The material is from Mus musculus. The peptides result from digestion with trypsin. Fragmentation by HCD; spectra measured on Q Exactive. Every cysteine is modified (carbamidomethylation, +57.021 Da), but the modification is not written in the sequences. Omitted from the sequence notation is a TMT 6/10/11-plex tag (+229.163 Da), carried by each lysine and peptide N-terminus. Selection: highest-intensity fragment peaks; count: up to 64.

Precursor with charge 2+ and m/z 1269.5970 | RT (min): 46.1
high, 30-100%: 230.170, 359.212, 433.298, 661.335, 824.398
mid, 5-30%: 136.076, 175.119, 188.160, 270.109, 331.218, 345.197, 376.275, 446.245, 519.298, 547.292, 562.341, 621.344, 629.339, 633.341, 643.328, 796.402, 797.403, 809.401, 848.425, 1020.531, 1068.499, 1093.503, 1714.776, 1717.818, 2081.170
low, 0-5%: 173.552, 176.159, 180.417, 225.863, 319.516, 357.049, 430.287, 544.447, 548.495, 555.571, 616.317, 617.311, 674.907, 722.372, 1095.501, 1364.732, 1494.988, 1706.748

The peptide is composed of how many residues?
Its length is 18 residues.

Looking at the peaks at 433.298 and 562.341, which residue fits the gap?
gap=129.043; residue=glutamate (E); residue mass=129.043

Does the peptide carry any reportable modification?
Modifications to report: none.

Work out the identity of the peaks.
y1 +K (376.28), y2 +G (433.30), y3 +E (562.34), y4 +C (722.37), y5 +S (809.40), y7 +CV (1068.50), b1 +E (359.21), b2 +S (446.25), b3 +T (547.29), b4 +N (661.34), b5 +Y (824.40), b8 +PGD (1093.50), b4-H2O (643.33), a1 (331.22), a3 (519.30), a4 (633.34), a5 (796.40), internal PGD (270.11), imm. Y (136.08), cleaved tag (230.17), a5 13C (797.40)

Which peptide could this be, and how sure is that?
ESTNYPGDYTLCVSCEGK
Match probability: 99%

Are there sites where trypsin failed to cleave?
No site was missed.

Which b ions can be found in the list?
b1, b2, b3, b4, b5 and b8.

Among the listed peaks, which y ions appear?
y1, y2, y3, y4, y5 and y7.